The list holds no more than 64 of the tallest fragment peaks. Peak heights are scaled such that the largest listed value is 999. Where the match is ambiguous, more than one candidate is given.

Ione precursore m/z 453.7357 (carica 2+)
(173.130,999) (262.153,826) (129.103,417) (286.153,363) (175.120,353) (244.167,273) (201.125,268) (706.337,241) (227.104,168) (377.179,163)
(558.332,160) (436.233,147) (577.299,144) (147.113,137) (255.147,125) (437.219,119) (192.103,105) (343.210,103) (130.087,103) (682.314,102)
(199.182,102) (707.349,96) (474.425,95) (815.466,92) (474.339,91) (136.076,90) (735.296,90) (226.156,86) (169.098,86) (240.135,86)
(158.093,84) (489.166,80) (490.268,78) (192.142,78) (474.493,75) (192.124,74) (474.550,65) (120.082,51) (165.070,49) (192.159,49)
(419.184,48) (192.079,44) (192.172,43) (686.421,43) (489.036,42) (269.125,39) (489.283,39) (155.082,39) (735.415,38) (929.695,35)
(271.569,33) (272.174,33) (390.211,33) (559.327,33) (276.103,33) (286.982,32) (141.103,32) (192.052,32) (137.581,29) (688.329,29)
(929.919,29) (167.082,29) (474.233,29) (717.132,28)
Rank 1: SLESIN[+0.9840]SR
Assignment confidence: 99%
Modified residues: deamidation on N6
Calculated mass: 905.4454 Da
Error: +12.6 ppm
Matched intensity: 41%
Organism: Homo sapiens
Stretches of unproven order: S1-L2
Peak labels: {"y1-NH3": 158.093, "a2": 173.130, "y1": 175.120, "b2": 201.125, "y2": 262.153, "y3": 377.179, "y4": 490.268, "y5": 577.299, "y6-H2O": 688.329, "y6": 706.337}

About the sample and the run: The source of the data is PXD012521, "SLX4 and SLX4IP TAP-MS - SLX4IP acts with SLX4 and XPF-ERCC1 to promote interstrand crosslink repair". Sample origin: Homo sapiens. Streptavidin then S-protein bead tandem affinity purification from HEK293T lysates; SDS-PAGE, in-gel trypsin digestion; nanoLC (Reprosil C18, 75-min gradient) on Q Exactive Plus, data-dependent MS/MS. The sample: strain: HEK293T; material: cells; treatment: mitomycin C; dose: 100 ng/ml; time: 24 h; extract: tandem affinity purification (streptavidin and S-protein beads). Peptides were produced with trypsin as the protease. Peptides were fragmented with HCD.